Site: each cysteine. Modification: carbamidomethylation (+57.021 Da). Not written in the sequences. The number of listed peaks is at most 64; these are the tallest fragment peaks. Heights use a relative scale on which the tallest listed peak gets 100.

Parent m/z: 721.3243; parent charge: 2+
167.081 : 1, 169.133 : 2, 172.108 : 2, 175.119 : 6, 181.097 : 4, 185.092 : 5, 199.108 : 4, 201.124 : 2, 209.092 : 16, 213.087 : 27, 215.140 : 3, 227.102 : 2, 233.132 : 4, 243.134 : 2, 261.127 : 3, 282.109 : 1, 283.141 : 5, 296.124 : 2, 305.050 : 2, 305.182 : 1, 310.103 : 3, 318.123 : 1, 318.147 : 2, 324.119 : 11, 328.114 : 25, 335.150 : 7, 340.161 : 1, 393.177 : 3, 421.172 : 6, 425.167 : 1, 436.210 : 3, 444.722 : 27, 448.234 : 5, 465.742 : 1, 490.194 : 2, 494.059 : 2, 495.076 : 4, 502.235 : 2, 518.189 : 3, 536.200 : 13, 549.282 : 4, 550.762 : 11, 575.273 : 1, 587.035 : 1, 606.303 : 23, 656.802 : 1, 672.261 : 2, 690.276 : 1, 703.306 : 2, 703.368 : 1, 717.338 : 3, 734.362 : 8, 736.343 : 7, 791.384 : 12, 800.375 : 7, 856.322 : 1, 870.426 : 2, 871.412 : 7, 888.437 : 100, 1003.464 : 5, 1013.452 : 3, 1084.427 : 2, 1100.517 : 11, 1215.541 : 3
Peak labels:
y1 +R	175.12
y2 +C	335.15
y3 +L	448.23
y4 +T	549.28
y5 +G	606.30
y6 +Q	734.36
y7 +G	791.38
y8 +P	888.44
y8^2	444.72
y9 +D	1003.46
y9^2	502.24
y10 +P	1100.52
y10^2	550.76
y11 +D	1215.54
y12^2 +P	656.80
b2 +EP	227.10
y2-NH3	318.12
y6-NH3	717.34
y8-H2O	870.43
y8-NH3	871.41
y8-NH3^2	436.21
b2-H2O	209.09
b3-H2O	324.12
b4-H2O	421.17
b5-H2O	536.20
b7-H2O	690.28
a2	199.11
internal PD-CO	185.09
internal PD	213.09
internal TL	215.14
internal PGQ	283.14
internal DPD	328.11
internal PGQG	340.16
internal PDPD	425.17
Candidate peptides:
* EPDPDPGQGTLCR (confidence 99%)
Formula: C58H92N18O23S | Monoisotopic mass: 1440.6303 Da | Precursor mass error: +2.6 ppm | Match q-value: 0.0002 | Residues the ladder does not order: none

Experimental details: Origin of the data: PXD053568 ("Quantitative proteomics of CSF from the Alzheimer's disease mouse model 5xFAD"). The sample comes from Mus musculus. Recorded for this sample: material: cerebrospinal fluid. enzyme=trypsin. How were the spectra acquired? On Q Exactive HF, using HCD.